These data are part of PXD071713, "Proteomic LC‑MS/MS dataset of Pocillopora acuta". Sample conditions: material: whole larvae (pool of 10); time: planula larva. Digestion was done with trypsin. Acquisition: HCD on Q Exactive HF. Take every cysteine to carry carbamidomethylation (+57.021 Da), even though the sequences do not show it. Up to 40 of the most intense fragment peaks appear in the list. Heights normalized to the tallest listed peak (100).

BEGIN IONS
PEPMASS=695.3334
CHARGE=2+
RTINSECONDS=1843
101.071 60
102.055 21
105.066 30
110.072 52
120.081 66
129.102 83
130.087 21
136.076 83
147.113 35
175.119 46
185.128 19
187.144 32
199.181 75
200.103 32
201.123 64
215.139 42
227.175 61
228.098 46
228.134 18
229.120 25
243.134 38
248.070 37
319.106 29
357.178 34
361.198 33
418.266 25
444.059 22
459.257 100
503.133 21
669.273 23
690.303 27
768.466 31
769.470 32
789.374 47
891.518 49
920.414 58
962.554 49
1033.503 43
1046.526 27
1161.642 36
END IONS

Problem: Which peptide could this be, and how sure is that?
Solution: DLQLMVEEEQR
Confidence: probable

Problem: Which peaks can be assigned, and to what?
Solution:
* 101.07 = imm Q
* 102.06 = imm E
* 175.12 = y1
* 201.12 = a2
* 229.12 = b2
* 357.18 = b3
* 690.30 = y5
* 789.37 = y6
* 920.41 = y7
* 1033.50 = y8
Probably co-isolated: ILAQASSSLVTGIK (2+), giving y1 147.11, b2 227.18, y4 418.27, y9 891.52, y10 962.55, y12 1161.64